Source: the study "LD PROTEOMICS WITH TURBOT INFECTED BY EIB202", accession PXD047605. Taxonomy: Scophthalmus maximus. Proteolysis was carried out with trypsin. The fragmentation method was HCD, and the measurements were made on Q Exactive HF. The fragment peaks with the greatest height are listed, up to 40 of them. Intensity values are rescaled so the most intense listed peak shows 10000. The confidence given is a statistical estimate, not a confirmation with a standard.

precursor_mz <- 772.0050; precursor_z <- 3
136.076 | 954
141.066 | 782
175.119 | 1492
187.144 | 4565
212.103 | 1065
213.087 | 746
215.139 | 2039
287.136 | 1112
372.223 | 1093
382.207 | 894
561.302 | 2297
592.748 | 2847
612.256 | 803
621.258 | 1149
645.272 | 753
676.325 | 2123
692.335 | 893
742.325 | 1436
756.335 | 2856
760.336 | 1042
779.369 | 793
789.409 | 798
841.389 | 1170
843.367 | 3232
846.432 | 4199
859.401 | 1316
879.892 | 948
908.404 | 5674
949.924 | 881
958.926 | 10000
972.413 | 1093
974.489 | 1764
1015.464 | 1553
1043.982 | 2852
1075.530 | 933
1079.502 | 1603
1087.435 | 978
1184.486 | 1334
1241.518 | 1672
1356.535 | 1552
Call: TIAEESEVVDGPDESGEM(+15.99)FTR (firm)
Formula: C95H148N24O41S
Calculated monoisotopic mass: 2312.9955 Da
Error: -1.0 ppm
Matched intensity: 51%
Bonds covered: 11 of 20
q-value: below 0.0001
Neutral mass: 2312.993 Da
Order not shown by the fragments: T1-I2, A3-E7, G16-T20
What each peak is:
m/z 175.12: y1
m/z 187.14: a2
m/z 213.09: internal PD
m/z 215.14: b2
m/z 592.75: y10^2
m/z 612.26: y11-H2O^2
m/z 621.26: y11^2
m/z 692.34: y6-CH4SO
m/z 742.33: b7-H2O
m/z 756.34: y6
m/z 760.34: b7
m/z 779.37: y7-CH4SO
m/z 841.39: b8-H2O
m/z 843.37: y7
m/z 859.40: b8
m/z 908.40: y8-CH4SO
m/z 972.41: y8
m/z 1087.44: y9
m/z 1184.49: y10
m/z 1241.52: y11
m/z 1356.54: y12